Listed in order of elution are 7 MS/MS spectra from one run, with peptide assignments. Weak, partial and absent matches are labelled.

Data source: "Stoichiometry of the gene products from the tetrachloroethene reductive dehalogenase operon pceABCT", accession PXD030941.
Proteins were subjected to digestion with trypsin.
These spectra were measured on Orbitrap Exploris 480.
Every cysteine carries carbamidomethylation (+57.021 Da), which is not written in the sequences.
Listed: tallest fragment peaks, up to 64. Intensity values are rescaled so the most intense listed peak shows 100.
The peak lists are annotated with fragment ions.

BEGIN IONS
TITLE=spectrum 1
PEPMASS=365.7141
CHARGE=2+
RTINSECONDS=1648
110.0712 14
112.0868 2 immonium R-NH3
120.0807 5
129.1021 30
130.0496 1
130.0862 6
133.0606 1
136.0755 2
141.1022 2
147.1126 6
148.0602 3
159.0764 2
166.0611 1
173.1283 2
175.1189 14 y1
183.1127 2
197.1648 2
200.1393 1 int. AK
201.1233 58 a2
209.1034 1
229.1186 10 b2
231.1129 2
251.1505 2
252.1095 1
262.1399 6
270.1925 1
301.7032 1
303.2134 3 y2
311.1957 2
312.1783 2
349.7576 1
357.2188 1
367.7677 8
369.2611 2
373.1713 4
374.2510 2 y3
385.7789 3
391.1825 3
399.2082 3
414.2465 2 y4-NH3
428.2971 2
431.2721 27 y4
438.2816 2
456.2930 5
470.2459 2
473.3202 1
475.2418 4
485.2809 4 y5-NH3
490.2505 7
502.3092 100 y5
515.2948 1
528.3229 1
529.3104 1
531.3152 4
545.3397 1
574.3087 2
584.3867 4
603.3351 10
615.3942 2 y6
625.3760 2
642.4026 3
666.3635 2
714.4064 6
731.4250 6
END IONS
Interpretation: DIAGAKR
Match confidence: 95%

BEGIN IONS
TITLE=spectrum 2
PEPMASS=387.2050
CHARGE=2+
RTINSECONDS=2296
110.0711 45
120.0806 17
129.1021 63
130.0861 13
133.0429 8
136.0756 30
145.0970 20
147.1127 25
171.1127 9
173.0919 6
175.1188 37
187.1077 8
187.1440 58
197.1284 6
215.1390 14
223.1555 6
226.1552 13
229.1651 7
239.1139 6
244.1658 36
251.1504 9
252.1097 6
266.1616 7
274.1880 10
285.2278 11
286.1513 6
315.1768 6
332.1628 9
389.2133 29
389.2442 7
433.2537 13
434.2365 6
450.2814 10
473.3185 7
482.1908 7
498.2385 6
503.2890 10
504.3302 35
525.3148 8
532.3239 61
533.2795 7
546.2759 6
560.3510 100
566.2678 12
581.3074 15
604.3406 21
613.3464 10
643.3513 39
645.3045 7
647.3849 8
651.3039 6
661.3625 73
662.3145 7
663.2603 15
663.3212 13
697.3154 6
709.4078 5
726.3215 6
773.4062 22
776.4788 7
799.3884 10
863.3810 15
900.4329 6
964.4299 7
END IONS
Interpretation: no peptide assigned

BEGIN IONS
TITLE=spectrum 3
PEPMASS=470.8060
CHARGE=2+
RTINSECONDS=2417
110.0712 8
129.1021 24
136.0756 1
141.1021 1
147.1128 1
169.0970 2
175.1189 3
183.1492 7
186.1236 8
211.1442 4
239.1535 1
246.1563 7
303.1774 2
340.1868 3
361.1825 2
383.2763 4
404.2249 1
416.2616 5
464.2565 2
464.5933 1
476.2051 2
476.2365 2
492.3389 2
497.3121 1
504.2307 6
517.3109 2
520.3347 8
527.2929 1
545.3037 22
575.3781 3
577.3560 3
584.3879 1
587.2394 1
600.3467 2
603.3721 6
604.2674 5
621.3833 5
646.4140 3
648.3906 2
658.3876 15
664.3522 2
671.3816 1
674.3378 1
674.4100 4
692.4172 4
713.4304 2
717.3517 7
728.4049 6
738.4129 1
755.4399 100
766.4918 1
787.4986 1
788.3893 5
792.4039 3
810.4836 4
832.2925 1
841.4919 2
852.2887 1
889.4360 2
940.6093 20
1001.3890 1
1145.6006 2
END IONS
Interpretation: no confident match
Several fragments fit a peptide of similar m/z: RIIHTALQDDAR, charge 3, m/z 470.26; its peaks: y1 175.1189, y2 246.1563, y3 361.1825, b3 383.2763, b4 520.3347, y5 604.2674, b5 621.3833, b6 692.4172, y6 717.3517, y7 788.3893, y8 889.4360

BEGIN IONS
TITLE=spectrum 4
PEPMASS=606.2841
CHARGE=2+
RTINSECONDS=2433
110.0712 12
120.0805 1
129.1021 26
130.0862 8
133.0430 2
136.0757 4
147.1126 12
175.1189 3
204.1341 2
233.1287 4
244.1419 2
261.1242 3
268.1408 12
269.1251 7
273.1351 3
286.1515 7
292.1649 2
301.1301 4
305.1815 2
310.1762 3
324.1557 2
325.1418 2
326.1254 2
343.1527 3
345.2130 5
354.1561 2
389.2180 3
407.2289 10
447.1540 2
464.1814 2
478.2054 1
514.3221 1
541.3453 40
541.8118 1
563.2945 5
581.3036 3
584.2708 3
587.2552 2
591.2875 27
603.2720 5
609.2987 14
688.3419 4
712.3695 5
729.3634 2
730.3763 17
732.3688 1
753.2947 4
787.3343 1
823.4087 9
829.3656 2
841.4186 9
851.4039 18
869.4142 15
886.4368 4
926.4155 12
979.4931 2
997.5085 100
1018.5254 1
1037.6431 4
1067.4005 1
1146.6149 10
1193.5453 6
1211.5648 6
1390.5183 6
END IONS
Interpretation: unidentified

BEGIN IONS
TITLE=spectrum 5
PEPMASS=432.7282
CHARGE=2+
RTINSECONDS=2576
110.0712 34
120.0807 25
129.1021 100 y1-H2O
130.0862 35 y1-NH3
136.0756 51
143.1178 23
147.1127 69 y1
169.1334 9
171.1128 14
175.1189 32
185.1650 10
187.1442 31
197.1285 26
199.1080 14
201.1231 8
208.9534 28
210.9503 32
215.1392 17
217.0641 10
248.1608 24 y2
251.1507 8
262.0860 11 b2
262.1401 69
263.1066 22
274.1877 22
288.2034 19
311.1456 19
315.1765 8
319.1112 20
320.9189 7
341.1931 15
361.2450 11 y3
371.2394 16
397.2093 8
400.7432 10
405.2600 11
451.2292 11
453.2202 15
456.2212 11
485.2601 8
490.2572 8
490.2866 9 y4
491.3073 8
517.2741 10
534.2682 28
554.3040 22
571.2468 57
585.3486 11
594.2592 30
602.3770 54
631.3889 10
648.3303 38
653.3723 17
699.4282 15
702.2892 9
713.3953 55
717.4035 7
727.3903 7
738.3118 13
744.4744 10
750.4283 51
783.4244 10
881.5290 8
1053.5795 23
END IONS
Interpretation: M(ox)NLEITK
Match confidence: 90%

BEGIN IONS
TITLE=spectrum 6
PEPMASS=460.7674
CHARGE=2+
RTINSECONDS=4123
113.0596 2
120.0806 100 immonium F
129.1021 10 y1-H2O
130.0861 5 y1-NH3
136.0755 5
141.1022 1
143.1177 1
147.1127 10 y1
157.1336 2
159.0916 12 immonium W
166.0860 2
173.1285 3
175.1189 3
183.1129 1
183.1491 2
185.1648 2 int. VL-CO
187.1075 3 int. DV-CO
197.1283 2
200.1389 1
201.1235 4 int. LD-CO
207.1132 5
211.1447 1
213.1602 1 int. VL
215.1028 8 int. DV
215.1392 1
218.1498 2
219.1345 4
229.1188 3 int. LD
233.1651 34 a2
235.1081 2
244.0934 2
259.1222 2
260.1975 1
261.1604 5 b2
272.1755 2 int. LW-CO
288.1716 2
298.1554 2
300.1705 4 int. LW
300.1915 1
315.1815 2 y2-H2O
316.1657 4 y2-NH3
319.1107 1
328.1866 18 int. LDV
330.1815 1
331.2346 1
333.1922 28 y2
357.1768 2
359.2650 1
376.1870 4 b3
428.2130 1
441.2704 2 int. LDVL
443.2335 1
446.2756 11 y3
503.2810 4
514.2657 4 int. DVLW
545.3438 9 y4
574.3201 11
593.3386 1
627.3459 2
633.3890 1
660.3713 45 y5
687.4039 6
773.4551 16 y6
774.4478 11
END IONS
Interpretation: FLDVLWK
Match confidence: 95%

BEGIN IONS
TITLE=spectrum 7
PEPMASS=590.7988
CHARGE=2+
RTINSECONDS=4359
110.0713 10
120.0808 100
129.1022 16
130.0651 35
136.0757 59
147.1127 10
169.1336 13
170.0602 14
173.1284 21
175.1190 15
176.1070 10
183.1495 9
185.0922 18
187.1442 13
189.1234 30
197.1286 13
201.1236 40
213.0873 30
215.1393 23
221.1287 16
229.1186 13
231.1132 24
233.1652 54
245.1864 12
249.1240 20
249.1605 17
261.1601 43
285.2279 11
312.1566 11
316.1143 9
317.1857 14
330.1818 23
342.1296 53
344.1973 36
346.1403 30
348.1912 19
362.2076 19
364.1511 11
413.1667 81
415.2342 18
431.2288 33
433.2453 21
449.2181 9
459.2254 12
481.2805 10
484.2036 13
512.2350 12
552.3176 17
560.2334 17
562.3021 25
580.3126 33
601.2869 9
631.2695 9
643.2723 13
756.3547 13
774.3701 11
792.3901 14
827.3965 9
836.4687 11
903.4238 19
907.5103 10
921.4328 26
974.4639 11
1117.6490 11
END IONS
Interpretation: no confident match